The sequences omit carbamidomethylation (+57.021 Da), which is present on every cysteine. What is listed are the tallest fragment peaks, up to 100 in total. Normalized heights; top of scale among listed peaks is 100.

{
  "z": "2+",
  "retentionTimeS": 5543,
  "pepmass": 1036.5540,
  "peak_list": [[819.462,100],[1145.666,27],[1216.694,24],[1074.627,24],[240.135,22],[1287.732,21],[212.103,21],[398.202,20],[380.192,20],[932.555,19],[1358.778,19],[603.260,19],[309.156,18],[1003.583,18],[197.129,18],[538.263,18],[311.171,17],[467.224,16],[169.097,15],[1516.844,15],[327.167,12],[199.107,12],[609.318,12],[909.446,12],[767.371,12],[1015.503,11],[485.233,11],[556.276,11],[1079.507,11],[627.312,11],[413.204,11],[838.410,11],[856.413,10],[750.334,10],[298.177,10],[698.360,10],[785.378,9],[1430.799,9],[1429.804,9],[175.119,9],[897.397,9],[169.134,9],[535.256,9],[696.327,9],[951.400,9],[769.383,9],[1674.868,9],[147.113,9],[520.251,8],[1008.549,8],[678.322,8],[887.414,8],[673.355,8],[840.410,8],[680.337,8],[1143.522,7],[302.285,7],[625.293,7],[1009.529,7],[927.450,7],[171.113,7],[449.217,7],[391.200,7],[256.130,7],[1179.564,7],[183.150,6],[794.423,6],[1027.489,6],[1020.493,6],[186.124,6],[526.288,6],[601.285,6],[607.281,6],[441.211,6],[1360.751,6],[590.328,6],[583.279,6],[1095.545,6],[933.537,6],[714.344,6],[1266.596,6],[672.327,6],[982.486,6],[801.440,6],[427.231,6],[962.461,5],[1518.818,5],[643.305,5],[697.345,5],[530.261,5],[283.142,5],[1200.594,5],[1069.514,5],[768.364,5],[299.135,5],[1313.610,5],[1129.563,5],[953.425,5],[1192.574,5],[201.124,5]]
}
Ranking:
  SAPAASASAAAAAAAIPLSDLFK (0.99)
Calculated mass: 2071.0950 Da | Share of listed intensity explained: 59% | Neutral mass: 2071.093 Da
Peak annotations:
m/z 147.113: y1
m/z 169.097: int(AP)
m/z 201.124: int(LS)
m/z 240.135: int(APA)
m/z 256.130: b3
m/z 298.177: int(PLS)
m/z 309.156: b4-H2O
m/z 311.171: int(APAA)
m/z 327.167: b4
m/z 380.192: b5-H2O
m/z 398.202: b5
m/z 413.204: int(PLSD)
m/z 467.224: b6-H2O
m/z 485.233: b6
m/z 526.288: int(PLSDL)
m/z 538.263: b7-H2O
m/z 556.276: b7
m/z 609.318: y5
m/z 625.293: b8-H2O
m/z 643.305: b8
m/z 673.355: int(PLSDLF)
m/z 696.327: b9-H2O
m/z 714.344: b9
m/z 767.371: b10-H2O
m/z 785.378: b10
m/z 801.440: y7-H2O
m/z 819.462: y7
m/z 838.410: b11-H2O
m/z 856.413: b11
m/z 909.446: b12-H2O
m/z 927.450: b12
m/z 932.555: y8
m/z 1003.583: y9
m/z 1069.514: b14
m/z 1074.627: y10
m/z 1145.666: y11
m/z 1216.694: y12
m/z 1287.732: y13
m/z 1358.778: y14
m/z 1429.804: y15
m/z 1430.799: y15 isotope
m/z 1516.844: y16

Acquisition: The sample analysed here came from Ectocarpus siliculosus. For digestion, trypsin was used. Run on Q Exactive HF-X, fragmented with HCD.